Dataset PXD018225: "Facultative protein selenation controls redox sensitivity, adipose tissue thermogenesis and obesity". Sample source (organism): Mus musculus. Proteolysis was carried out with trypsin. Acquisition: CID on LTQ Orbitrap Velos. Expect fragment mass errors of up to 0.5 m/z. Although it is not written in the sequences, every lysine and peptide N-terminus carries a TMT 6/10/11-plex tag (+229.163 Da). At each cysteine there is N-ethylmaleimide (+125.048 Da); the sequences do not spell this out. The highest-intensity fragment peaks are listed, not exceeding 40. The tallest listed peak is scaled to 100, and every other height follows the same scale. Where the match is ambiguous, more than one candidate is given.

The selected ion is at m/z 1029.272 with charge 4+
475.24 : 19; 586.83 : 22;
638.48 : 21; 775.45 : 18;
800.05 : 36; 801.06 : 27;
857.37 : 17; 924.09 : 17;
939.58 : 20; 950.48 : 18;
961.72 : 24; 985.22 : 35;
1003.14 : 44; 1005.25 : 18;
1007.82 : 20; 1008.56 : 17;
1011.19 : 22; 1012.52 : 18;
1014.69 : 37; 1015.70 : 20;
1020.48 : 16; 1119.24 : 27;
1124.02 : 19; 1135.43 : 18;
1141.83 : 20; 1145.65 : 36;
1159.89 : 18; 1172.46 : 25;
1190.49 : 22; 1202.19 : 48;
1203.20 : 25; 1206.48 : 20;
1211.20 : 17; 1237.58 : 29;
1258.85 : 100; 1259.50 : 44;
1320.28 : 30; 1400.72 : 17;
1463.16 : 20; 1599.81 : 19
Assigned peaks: y2 = 475.24, y8^2 = 586.83, y3 = 638.48, y4 = 775.45, y11^2 = 800.05, b6 = 857.37, b14^2 = 924.09, b15-H2O^2 = 1007.82, b17^2 = 1145.65, y8 = 1172.46, b18^2 = 1202.19, b9 = 1206.48, b19^2 = 1258.85, b22-NH3^2 or b22-H2O^2 = 1463.16
Call: AALEQDMAFWYGPHWQEIIPCTPATQHYVK
Certainty: high
PTMs: only the fixed ones
Elemental formula: C186[13C]8H279N43[15N]2O50S2
Calculated mass: 4113.0323 Da
Bonds covered: 10 of 29
Measured neutral mass: 4113.059 Da
Order not shown by the fragments: A1-D6, M7-F9, W10-H14, W15-E17, P20-T22, P23-Q26, V29-K30